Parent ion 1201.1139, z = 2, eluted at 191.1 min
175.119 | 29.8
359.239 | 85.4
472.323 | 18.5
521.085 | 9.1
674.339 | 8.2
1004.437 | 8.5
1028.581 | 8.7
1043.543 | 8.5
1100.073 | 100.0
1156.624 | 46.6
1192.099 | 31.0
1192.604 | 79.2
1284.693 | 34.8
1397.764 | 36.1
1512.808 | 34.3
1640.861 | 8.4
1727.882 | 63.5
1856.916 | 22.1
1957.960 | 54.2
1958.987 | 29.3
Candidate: SDLKTESQDLQQEENALIALR
Conf.: 0.99
Calculated mass: 2400.2132 Da
Mass error: +0.0 ppm
Bond coverage: 14 of 20
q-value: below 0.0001
Organism: Pseudomonas putida
Precursor neutral mass: 2400.213 Da
Order not fixed by the main ion series: S1-D2, E13-L17, A19-L20
Fragment annotation:
mz,ion
175.119,y1
359.239,y3
472.323,y4
674.339,b6
1004.437,b9
1028.581,y9
1043.543,y18^2
1100.073,y19^2
1156.624,y10
1192.099,p-H2O^2
1192.604,p-NH3^2
1284.693,y11
1397.764,y12
1512.808,y13
1640.861,y14
1727.882,y15
1856.916,y16
1957.960,y17

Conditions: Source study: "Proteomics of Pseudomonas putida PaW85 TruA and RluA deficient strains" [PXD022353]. The sample was taken from Pseudomonas putida KT2440. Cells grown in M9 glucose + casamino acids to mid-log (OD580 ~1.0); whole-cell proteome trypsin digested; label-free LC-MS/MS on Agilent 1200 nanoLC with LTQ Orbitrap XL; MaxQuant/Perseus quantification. Sample conditions: strain: PaW85 (KT2440 isogenic); material: whole cells; genotype: rluA deletion; medium: M9 glucose + casamino acids; time: mid-log phase. Digest: trypsin. Which instrument? LTQ Orbitrap XL.